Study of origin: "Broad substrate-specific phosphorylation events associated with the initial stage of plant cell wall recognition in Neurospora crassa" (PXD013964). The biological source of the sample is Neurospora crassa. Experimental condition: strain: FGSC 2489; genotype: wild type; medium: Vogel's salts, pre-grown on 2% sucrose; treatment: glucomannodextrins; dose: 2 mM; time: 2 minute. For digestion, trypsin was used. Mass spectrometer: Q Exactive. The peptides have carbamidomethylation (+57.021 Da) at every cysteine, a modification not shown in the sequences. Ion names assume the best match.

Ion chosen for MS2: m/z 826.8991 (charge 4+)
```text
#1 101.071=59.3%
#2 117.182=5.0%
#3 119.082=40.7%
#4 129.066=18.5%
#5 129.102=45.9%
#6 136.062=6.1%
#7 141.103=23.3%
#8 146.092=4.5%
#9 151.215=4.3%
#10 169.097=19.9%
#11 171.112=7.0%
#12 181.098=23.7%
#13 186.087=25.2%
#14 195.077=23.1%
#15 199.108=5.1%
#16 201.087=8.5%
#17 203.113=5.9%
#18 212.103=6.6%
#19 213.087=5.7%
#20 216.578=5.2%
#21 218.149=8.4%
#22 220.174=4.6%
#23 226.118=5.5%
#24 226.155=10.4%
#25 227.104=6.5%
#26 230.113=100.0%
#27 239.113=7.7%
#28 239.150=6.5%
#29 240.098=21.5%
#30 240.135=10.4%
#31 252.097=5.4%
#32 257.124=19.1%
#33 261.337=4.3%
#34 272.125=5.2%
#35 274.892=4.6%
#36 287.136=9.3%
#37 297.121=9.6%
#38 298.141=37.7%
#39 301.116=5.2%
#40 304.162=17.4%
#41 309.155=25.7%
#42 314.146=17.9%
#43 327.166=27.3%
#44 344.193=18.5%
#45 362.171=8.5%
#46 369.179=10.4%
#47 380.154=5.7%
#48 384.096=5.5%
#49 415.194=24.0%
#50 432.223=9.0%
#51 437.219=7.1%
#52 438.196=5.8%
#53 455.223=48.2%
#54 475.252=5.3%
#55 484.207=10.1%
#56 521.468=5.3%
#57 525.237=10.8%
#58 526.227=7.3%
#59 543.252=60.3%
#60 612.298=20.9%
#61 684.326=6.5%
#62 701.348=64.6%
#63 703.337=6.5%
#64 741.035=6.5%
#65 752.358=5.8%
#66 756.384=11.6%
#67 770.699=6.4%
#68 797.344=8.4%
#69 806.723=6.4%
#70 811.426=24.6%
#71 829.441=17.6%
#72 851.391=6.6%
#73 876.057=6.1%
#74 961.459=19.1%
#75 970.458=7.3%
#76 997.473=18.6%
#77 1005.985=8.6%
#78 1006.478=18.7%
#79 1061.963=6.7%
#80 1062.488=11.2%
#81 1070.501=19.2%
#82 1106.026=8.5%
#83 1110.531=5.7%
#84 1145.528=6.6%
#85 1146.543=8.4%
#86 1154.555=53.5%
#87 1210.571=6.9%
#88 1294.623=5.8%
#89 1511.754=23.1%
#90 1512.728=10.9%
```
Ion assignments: 218.149 (y2 +KA) | 475.252 (y4 +EQ) | 701.348 (y6 +PE) | 829.441 (y7 +K) | 1511.754 (y13) | 756.384 (y13++) | 970.458 (y17++) | 1005.985 (y18++ +A) | 1070.501 (y19++ +E) | 1106.026 (y20++ +A) | 1154.555 (y21++ +P) | 230.113 (b2 +TQ) | 287.136 (b3 +G) | 415.194 (b4 +Q) | 543.252 (b5 +Q) | 997.473 (b9) | 1294.623 (b12 +PAE) | 684.326 (y6-NH3) | 811.426 (y7-H2O) | 961.459 (y17-H2O++) | 212.103 (b2-H2O) | 213.087 (b2-NH3) | 525.237 (b5-H2O) | 526.227 (b5-NH3) | 851.391 (b8-H2O) | 272.125 (AEA internal) | 298.141 (PAE internal) | 301.116 (NGE internal) | 309.155 (QPT-H2O internal) | 314.146 (QGQ internal) | 327.166 (QPT internal) | 369.179 (PAEA internal) | 455.223 (QQPT internal) | 484.207 (PEEQ internal) | 612.298 (PEEQK internal) | 101.071 (Imm-Q) | 1006.478 (y18++ M+1)
Leading candidate: TQGQQPTQQPAEANGEQPKAEEQKPEEQKA
Certainty: 90%
PTMs: none; Calculated monoisotopic mass: 3303.5604 Da; Error: +2.1 ppm; Share of listed intensity explained: 59%; Bonds covered: 14 of 29; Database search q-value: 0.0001; Neutral mass: 3303.567 Da; Order not fixed by the main ion series: T1-Q2, P6-Q9, N14-Q17, P18-Q23, P25-E26, E27-Q28, K29-A30